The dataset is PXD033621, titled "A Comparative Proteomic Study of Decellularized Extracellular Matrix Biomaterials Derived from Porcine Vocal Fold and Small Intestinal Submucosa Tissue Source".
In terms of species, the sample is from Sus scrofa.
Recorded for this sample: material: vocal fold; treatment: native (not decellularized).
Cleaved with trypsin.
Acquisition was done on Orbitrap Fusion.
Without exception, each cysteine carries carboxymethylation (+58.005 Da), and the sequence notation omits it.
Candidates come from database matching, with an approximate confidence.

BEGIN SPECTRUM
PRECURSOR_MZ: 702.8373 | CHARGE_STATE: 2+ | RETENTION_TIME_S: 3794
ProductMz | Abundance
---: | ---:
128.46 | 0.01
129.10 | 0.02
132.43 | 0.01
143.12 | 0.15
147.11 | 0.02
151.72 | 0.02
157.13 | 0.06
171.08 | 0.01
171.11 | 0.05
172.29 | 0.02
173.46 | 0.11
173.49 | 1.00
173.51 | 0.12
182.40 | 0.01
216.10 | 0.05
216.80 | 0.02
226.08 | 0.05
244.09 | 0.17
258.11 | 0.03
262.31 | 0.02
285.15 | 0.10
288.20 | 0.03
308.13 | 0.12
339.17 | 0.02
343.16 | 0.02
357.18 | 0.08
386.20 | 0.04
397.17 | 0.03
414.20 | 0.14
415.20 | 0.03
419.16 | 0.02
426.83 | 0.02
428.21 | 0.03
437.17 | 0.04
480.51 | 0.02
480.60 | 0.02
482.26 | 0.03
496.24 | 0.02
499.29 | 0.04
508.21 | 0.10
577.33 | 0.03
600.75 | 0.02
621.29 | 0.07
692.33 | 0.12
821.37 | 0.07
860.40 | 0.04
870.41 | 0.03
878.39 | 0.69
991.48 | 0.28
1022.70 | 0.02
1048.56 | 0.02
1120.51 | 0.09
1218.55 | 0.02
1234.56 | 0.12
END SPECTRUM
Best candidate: AVNELGEALAECK - 0.99
PTMs: only the fixed ones | Precursor mass error: -0.1 ppm | Stretches of unproven order: A1-V2
Peak annotations: {"147.11": "y1+", "308.13": "y2+", "437.17": "y3+", "508.21": "y4+", "621.29": "y5+", "692.33": "y6+", "821.37": "y7+", "878.39": "y8+", "991.48": "y9+", "496.24": "y9++", "1120.51": "y10+", "1234.56": "y11+", "171.11": "b2+", "285.15": "b3+", "414.20": "b4+", "129.10": "y1-H2O+", "419.16": "y3-H2O+", "397.17": "b4-NH3+", "143.12": "a2+", "386.20": "a4+", "216.10": "internal NE-CO", "226.08": "internal NE-H2O", "244.09": "internal NE", "258.11": "internal GEA", "339.17": "internal NEL-H2O", "343.16": "internal VNE", "357.18": "internal NEL"}